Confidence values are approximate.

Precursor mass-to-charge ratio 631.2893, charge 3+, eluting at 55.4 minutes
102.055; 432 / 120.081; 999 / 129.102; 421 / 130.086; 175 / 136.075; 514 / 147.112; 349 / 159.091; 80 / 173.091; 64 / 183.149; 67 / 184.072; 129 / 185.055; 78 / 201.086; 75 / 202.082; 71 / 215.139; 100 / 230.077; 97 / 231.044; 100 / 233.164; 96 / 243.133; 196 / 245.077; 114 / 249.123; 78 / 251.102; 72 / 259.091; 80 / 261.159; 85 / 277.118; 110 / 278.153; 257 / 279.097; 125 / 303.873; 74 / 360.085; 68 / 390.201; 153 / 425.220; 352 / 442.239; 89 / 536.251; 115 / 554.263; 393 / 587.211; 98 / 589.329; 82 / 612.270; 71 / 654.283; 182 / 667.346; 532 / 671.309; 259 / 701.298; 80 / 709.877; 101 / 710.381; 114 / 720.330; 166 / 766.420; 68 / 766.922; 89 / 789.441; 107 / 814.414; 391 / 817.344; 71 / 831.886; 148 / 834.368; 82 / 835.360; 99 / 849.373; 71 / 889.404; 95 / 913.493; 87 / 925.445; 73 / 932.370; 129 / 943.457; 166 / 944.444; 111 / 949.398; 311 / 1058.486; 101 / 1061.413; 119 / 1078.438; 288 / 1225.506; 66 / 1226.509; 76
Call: NDGRIDYDEFLEFMK
Confidence: 99%
Calculated mass: 1890.8458 Da; Matched intensity: 80%; Precursor neutral mass: 1890.846 Da
Labelled peaks: 120.081 (imm F) | 667.346 (y_5) | 136.075 (imm Y) | 102.055 (imm E) | 129.102 (y_1-H2O) | 554.263 (y_4) | 814.414 (y_6) | 425.220 (y_3) | 147.112 (y_1) | 949.398 (b_8) | 1078.438 (b_9) | 671.309 (b_6) | 278.153 (y_2) | 243.133 (int. LE) | 654.283 (b_6-NH3) | 130.086 (y_1-NH3) | 943.457 (y_7) | 390.201 (int. EFL) | 831.886 (y_13^2) | 932.370 (b_8-NH3) | 279.097 (int. DY) | 1061.413 (b_9-NH3) | 536.251 (y_4-H2O) | 245.077 (int. DE) | 277.118 (int. EF) | 1058.486 (y_8) | 215.139 (int. LE-CO) | 230.077 (b_2) | 233.164 (int. FL-CO) | 889.404 (y_14^2) | 442.239 (int. DGRI) | 261.159 (int. FL) | 834.368 (b_7) | 249.123 (int. EF-CO) | 1226.509 (b_10+i) | 925.445 (y_7-H2O) | 251.102 (int. DY-CO) | 202.082 (a_2) | 817.344 (b_7-NH3) | 1225.506 (b_10)

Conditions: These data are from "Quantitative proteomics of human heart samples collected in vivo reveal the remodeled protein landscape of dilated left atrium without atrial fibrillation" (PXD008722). Origin (species): Homo sapiens. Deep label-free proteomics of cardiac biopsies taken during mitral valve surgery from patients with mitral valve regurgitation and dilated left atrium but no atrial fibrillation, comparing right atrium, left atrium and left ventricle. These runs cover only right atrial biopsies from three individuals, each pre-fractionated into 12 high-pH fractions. Experimental condition: material: right atrium biopsy; clinical group: mitral valve regurgitation; fraction: 3. Proteins were proteolysed with trypsin. Instrument: Q Exactive, HCD.